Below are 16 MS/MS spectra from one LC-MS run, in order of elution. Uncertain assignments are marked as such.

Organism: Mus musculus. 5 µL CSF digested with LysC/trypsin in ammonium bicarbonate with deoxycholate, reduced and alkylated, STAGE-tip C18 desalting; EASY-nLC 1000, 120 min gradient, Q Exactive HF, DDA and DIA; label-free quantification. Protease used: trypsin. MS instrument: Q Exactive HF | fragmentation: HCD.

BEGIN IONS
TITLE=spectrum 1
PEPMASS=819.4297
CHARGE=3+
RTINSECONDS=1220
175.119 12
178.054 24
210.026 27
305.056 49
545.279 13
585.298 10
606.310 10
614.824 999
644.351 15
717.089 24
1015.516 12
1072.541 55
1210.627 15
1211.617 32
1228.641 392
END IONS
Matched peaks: 175.12 y1, 1072.54 y21^2+, 1228.64 parent^2+
Match: AVAAAAGDTASRVGVLGRAPC(cam)AVC(cam)R, probability 0.25

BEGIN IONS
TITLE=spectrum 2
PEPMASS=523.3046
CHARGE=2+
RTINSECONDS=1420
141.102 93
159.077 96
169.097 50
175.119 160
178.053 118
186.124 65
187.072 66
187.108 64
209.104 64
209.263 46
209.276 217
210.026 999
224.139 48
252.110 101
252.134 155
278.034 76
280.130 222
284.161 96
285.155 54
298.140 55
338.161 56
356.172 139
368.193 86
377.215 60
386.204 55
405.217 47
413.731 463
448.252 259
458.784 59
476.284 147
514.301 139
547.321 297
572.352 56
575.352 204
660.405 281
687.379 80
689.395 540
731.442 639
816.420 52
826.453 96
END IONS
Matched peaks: 175.12 y1, 448.25 y4, 547.32 y5, 660.41 y6, 731.44 y7, 458.78 y8^2+, 386.20 b3, 298.14 b2-NH3, 368.19 b3-H2O, 514.30 parent-H2O^2+
Match: EK(cam)ALVSSVR, probability 0.55; else (cam)-EKALVSSVR, probability 0.20
Too few site-determining ions to place the modification firmly.

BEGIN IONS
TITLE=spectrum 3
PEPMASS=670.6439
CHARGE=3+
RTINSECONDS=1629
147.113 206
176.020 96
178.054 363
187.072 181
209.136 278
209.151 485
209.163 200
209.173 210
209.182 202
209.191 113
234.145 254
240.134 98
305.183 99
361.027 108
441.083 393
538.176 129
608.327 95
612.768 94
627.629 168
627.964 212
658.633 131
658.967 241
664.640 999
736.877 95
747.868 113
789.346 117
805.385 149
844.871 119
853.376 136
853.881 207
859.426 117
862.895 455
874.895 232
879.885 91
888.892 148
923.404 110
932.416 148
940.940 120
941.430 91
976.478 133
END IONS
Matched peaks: 147.11 y1, 234.15 y2, 305.18 y3, 859.43 y8, 608.33 y11^2+, 736.88 y13^2+, 805.39 y14^2+, 862.90 y15^2+, 940.94 y17^2+, 627.63 y17^3+, 187.07 b2, 538.18 b5, 789.35 b14^2+, 853.38 b15^2+, 888.89 b16^2+, 932.42 b17^2+, 879.89 b16-H2O^2+, 923.40 b17-H2O^2+, 664.64 parent-H2O^3+, 627.96 y17^3+ 13C, 853.88 b15^2+ 13C
Match: EGVDDQESLRPSNQQASK and a sodium ion in place of a proton (+21.982 Da), position not fixed by the fragments, probability 0.90

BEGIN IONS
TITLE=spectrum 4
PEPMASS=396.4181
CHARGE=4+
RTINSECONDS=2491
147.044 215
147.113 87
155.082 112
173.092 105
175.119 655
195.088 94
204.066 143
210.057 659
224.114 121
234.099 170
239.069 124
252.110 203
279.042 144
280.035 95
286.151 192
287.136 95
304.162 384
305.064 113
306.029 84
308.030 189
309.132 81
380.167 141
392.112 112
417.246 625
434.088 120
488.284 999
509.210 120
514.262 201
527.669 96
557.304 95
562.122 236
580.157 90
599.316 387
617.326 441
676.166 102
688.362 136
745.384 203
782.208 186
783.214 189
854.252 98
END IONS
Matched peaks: 175.12 y1, 304.16 y2, 417.25 y3, 488.28 y4, 617.33 y5, 688.36 y6, 745.38 y7, 286.15 y2-H2O, 287.14 y2-NH3, 599.32 y5-H2O, 195.09 int GH, 252.11 int GGH, 309.13 int GGHG
Match: IGGHGAEYGAEALER with an iron(III) ion in place of three protons (+52.911 Da); the site is not settled, probability 0.90

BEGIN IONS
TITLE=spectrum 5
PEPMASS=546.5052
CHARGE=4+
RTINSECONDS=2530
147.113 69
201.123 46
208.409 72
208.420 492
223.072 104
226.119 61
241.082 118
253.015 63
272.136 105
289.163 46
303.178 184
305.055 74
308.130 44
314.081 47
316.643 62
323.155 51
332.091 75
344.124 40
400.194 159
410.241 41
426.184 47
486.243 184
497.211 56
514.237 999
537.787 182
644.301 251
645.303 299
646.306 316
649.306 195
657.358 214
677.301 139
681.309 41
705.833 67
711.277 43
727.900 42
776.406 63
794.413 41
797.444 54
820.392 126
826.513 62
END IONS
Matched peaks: no assignments
Match: none found

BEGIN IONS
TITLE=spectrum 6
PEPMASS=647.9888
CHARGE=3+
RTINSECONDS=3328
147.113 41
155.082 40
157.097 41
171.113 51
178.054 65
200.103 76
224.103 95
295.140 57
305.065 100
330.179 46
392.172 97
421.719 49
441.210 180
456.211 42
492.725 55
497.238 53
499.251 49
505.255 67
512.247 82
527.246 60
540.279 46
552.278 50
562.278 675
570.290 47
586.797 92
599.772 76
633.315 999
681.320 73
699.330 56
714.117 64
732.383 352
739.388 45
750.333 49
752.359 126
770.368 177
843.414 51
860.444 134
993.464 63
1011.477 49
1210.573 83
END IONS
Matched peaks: 392.17 y3, 505.26 y4, 562.28 y5, 633.32 y6, 732.38 y7, 860.44 y8, 586.80 y12^2+, 157.10 b2, 499.25 b6, 570.29 b7, 699.33 b8, 770.37 b9, 1011.48 b12, 1210.57 b14, 843.41 y8-NH3, 552.28 b7-H2O, 681.32 b8-H2O, 752.36 b9-H2O, 993.46 b12-H2O, 155.08 int PG, 171.11 int VA, 200.10 int AQ, 441.21 int PGSAQ, 456.21 int PSAAE, 527.25 int PSAAEA, 540.28 int PGSAQV
Match: VGSPSAAEAPGSAQVAGLC(cam)GR, probability 0.99
Mass error: +3.7 ppm; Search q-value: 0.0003; Termini: one end was not made by the enzyme

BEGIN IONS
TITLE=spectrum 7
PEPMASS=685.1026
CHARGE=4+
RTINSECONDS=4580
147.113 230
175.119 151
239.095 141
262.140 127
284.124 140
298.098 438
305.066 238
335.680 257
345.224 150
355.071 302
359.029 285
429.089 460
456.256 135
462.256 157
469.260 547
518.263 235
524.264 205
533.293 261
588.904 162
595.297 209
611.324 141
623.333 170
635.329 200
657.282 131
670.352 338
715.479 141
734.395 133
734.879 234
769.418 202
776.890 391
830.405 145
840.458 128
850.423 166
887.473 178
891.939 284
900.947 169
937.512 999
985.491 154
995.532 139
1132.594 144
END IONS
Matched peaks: 147.11 y1, 262.14 y2, 462.26 y4, 533.29 y5, 670.35 y6, 335.68 y6^2+, 769.42 y7, 840.46 y8, 937.51 y9, 469.26 y9^2+, 734.88 y14^2+, 298.10 b2, 524.26 b4, 623.33 b5, 995.53 b9, 1132.59 b10, 635.33 b11^2+, 776.89 b14^2+, 518.26 b14^3+, 850.42 b15^2+, 900.95 b16^2+, 891.94 b16-H2O^2+, 284.12 int PAD
Match: HC(cam)LLVTLASHHPADFTPAVHASLDK, probability 0.99
Mass error: +0.3 ppm; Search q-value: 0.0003; Termini: one end was not made by the enzyme

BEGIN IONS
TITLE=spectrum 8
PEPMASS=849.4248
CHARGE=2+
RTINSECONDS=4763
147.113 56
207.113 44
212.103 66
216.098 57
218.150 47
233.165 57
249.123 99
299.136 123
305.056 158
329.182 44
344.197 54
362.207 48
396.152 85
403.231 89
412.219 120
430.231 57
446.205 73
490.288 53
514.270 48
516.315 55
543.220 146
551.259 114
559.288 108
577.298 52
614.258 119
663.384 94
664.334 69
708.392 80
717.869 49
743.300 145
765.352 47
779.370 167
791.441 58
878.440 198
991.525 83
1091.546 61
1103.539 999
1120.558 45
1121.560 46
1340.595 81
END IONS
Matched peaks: 147.11 y1, 991.53 y9, 329.18 b3, 1091.55 b11, 412.22 b4-CH4SO
Match: AKEM(ox)AASSTVVEDITK via the M+2 peak, probability 0.40

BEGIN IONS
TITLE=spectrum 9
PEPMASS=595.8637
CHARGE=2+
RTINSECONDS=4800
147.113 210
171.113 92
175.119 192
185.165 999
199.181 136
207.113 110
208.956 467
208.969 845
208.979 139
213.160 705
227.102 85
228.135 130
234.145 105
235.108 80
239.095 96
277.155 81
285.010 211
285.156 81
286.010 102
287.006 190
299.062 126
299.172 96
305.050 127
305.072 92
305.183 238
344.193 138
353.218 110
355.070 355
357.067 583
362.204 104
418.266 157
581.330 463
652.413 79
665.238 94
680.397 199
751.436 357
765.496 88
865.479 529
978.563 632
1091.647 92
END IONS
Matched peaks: 147.11 y1, 305.18 y3, 418.27 y4, 581.33 y5, 680.40 y6, 751.44 y7, 865.48 y8, 978.56 y9, 1091.65 y10, 213.16 b2, 185.17 a2, 171.11 int AV, 228.14 int LN, 277.16 int YL, 285.16 int NAV, 299.17 int LNA
Match: VLLNAVYLSAK, probability 0.99
Mass error: +4.9 ppm; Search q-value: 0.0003; Termini: one end was not made by the enzyme

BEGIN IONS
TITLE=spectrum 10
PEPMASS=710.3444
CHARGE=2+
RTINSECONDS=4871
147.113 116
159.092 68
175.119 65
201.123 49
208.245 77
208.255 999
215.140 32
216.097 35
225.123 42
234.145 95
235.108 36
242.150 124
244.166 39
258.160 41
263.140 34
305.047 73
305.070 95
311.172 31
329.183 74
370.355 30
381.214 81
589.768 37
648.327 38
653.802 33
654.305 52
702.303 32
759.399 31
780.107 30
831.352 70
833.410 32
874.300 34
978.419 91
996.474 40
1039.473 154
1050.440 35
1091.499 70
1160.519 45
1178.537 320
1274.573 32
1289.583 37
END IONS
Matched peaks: 147.11 y1, 234.15 y2, 381.21 y3, 702.30 y6, 831.35 y7, 978.42 y8, 1091.50 y9, 1178.54 y10, 589.77 y10^2+, 653.80 y11^2+, 242.15 b2, 329.18 b3, 1039.47 b9, 1160.52 y10-H2O, 225.12 b2-NH3, 311.17 b3-H2O, 201.12 int SL, 216.10 int QS, 235.11 int FS, 654.31 y11^2+ 13C
Match: LQSLFESPDFSK plus a sodium ion in place of a proton (+21.982 Da), site not determined, probability 0.90

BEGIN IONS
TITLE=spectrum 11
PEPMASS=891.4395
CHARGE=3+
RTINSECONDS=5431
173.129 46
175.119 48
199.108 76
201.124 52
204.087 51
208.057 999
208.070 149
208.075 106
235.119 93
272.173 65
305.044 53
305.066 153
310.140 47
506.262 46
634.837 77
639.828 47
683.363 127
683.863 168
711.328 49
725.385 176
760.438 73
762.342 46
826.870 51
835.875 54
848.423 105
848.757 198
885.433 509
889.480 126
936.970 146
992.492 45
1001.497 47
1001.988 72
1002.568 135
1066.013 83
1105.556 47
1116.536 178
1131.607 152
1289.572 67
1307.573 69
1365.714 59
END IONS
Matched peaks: 175.12 y1, 272.17 y2, 760.44 y6, 889.48 y7, 1002.57 y8, 1131.61 y9, 634.84 y10^2+, 1365.71 y11, 683.36 y11^2+, 936.97 y15^2+, 1001.50 y16^2+, 1066.01 y17^2+, 1116.54 y18^2+, 848.42 y21^3+, 1307.57 b11, 835.88 b14^2+, 992.49 y16-H2O^2+, 310.14 b3-H2O, 1289.57 b11-H2O, 762.34 b13-H2O^2+, 826.87 b14-H2O^2+, 199.11 a2, 885.43 parent-H2O^3+, 235.12 int PH, 683.86 y11^2+ 13C, 848.76 y21^3+ 13C
Match: EPTLTEEPMKEPHEIEEIVFPR, carrying a sodium ion in place of a proton (+21.982 Da) at an undetermined site, probability 0.90

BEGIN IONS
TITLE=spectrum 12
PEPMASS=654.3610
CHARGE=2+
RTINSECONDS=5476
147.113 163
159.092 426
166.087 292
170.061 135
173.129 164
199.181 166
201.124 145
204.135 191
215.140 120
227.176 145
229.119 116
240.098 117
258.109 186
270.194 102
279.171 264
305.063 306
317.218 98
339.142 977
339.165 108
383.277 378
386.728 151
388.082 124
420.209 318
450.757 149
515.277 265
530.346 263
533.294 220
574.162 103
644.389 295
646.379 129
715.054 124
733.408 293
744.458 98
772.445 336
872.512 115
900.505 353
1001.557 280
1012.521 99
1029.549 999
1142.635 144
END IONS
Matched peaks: 166.09 y1, 279.17 y2, 270.19 b2, 383.28 b3, 530.35 b4, 644.39 b5, 772.45 b6, 386.73 b6^2+, 900.51 b7, 450.76 b7^2+, 1029.55 b8, 515.28 b8^2+, 1142.64 b9, 1012.52 b8-NH3, 744.46 a6, 872.51 a7, 1001.56 a8, 199.18 int IL-CO, 227.18 int IL, 240.10 int QE-H2O, 258.11 int QE
Match: RILFNQQELF, probability 0.99
Mass error: +3.1 ppm; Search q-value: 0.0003; Termini: one end was not made by the enzyme

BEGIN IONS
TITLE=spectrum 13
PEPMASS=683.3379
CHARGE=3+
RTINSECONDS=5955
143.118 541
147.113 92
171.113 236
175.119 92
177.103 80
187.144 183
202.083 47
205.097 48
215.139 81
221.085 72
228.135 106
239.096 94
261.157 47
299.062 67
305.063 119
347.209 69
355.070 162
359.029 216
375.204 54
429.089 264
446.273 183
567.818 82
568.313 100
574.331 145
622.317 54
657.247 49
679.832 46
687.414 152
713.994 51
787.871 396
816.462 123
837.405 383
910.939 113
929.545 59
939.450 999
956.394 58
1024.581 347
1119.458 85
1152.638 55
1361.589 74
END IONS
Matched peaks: 175.12 y1, 446.27 y4, 574.33 y5, 687.41 y6, 816.46 y7, 929.55 y8, 679.83 y11^2+, 787.87 y13^2+, 837.41 y14^2+, 910.94 y15^2+, 939.45 y16^2+, 171.11 b2, 228.14 b3, 375.20 b4, 956.39 b9, 1119.46 b10, 1361.59 b12, 143.12 a2, 347.21 a4, 177.10 int GF-CO, 187.14 int IT-CO, 205.10 int GF, 215.14 int IT
Match: AVGFVSEDEYLEIQGITR + a sodium ion in place of a proton (+21.982 Da) (site open), probability 0.90

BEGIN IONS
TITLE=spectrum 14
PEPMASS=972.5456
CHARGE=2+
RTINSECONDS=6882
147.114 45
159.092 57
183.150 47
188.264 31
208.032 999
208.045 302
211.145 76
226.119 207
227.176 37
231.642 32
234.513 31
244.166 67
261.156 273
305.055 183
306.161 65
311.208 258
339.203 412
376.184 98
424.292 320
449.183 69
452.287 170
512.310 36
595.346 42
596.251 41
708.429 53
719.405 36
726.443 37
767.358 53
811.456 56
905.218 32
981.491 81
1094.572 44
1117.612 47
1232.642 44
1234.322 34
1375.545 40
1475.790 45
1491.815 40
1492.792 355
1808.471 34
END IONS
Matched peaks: 147.11 y1, 261.16 y2, 376.18 y3, 767.36 y6, 981.49 y8, 1094.57 y9, 1492.79 y13, 211.15 b2, 339.20 b4, 452.29 b5, 719.41 b8-H2O, 183.15 a2, 311.21 a4, 424.29 a5, 226.12 int PAG, 512.31 int PTSLL
Match: LPAGLPTSLLTLYLDN(deam)NK, probability 0.85
Mass error: +7.8 ppm; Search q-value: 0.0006

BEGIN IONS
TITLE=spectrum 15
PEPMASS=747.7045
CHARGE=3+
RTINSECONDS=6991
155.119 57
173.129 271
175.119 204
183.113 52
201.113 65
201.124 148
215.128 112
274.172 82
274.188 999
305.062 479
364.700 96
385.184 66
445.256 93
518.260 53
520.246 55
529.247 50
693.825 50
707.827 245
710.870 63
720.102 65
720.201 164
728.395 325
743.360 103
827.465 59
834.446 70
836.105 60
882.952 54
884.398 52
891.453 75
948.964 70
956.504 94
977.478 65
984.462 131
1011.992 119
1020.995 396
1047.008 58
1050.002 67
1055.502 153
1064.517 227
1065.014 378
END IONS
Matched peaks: 175.12 y1, 274.19 y2, 518.26 y4, 728.40 y6, 364.70 y6^2+, 827.47 y7, 956.50 y8, 891.45 y15^2+, 948.96 y16^2+, 977.48 y17^2+, 1021.00 y18^2+, 1064.52 y19^2+, 201.12 b2, 882.95 y15-NH3^2+, 1011.99 y18-H2O^2+, 1055.50 y19-H2O^2+, 183.11 b2-H2O, 173.13 a2, 1065.01 y19^2+ 13C
Match: LSSGDDFVLLSLEVPLEDVR and a calcium ion in place of two protons (+37.947 Da), position not fixed by the fragments, probability 0.90

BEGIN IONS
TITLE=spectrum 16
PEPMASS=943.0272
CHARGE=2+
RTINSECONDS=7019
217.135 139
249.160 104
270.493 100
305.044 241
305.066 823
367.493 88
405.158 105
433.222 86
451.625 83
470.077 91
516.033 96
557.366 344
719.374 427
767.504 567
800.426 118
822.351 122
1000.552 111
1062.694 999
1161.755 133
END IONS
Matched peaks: 557.37 y5, 767.50 y7, 1062.69 y10, 1161.76 y11, 405.16 int PFC(cam)
Match: GFGGPFC(cam)VPVVPLPSILK via the M+1 peak, probability 0.60